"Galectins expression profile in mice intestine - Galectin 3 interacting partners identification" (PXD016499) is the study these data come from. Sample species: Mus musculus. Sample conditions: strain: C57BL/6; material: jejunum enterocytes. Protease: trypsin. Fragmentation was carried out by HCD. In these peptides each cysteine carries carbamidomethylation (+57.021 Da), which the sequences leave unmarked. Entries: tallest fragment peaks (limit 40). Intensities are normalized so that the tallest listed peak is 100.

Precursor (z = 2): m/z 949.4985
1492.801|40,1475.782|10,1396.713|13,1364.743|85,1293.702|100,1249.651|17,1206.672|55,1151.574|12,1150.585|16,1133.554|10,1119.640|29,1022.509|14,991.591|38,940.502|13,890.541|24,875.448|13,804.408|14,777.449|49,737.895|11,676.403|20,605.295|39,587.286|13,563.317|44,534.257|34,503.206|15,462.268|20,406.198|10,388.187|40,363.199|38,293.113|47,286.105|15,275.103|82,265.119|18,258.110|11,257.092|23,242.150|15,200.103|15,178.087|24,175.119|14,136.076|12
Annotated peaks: y1 at 175.12, y3 at 363.20, y4 at 462.27, y5 at 563.32, y6 at 676.40, y7 at 777.45, y8 at 890.54, y10 at 1119.64, y11 at 1206.67, y12 at 1293.70, y13 at 1364.74, y14 at 1492.80, b2 at 293.11, b3 at 406.20, b4 at 534.26, b5 at 605.30, y14-NH3 at 1475.78, y14-H2O(2+) at 737.90, b2-H2O at 275.10, b3-H2O at 388.19, b5-H2O at 587.29, a1 at 178.09, a2 at 265.12, precursor-H2O(2+) at 940.50, internal QA at 200.10, internal IQ at 242.15, immonium Y at 136.08
Peptide: [+42.0106]-YSIQASSQTLTLTVTSR
Chance of being right: 85%
Alternatives: another sequence or form [15%]
Elemental formula: C81H136N22O30
Precursor mass error: +1.7 ppm
Share of listed intensity explained: 81%
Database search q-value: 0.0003
Source protein: Calcium-activated chloride channel regulator 1 (Clca1, Q9D7Z6)
Observed mass: 1896.982 Da